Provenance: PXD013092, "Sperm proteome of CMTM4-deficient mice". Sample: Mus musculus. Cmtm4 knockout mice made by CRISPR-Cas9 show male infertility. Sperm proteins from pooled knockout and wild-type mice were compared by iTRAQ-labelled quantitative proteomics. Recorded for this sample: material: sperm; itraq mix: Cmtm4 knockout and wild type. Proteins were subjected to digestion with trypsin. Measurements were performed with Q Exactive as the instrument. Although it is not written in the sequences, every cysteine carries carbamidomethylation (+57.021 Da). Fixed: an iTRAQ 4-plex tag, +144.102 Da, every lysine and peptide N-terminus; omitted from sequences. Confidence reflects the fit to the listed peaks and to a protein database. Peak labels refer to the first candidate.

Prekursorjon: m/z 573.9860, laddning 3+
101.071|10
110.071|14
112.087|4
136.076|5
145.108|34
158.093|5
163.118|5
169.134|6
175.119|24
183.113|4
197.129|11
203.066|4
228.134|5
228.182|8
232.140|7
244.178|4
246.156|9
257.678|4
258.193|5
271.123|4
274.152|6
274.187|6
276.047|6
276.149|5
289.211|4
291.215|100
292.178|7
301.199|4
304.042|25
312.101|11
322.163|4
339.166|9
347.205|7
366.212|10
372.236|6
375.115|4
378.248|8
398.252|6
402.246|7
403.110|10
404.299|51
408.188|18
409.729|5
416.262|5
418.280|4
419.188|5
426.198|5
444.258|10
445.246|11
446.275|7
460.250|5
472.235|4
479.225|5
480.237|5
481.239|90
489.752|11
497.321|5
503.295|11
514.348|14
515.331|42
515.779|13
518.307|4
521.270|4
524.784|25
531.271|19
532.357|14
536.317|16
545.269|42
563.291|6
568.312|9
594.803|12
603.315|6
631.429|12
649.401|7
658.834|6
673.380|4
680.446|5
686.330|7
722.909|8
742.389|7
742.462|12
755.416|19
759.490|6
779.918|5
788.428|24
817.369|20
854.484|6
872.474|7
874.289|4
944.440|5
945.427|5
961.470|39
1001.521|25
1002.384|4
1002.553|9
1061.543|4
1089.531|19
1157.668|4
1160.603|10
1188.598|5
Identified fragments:
m/z 101.071: immonium Q
m/z 112.087: immonium R-NH3
m/z 145.108: intact tag
m/z 169.134: internal PV-CO
m/z 197.129: internal PV
m/z 203.066: internal SD
m/z 228.134: internal QV
m/z 274.187: y1-NH3+
m/z 276.149: b1+
m/z 291.215: y1+
m/z 322.163: b4-NH3++
m/z 404.299: y2+
m/z 472.235: b7-H2O++
m/z 481.239: b7++
m/z 514.348: y3-H2O+
m/z 515.331: y3-NH3+
m/z 532.357: y3+
m/z 545.269: b8++
m/z 563.291: b3+
m/z 568.312: precursor-NH3+++
m/z 594.803: b9++
m/z 631.429: y4+
m/z 658.834: b10++
m/z 722.909: y11++
m/z 742.389: b5-NH3+
m/z 742.462: y5-NH3+
m/z 759.490: y5+
m/z 944.440: b7-NH3+
m/z 961.470: b7+
m/z 1089.531: b8+
m/z 1157.668: y9+
m/z 1160.603: a9+
m/z 1188.598: b9+
Interpretation: MMRPVSDQVQIK
Chance of being right: 99%
Other contenders: -
Modified residues: only the fixed ones | Formula: C68[13C]6H130N20[15N]2O20S2 | Share of listed intensity explained: 51% | Bond coverage: 7 of 11 | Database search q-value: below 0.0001 | Protein match: PAT complex subunit CCDC47 (Ccdc47, Q9D024) | Residues: 237-248 | Order taken from the database: M2-R3, P4-D7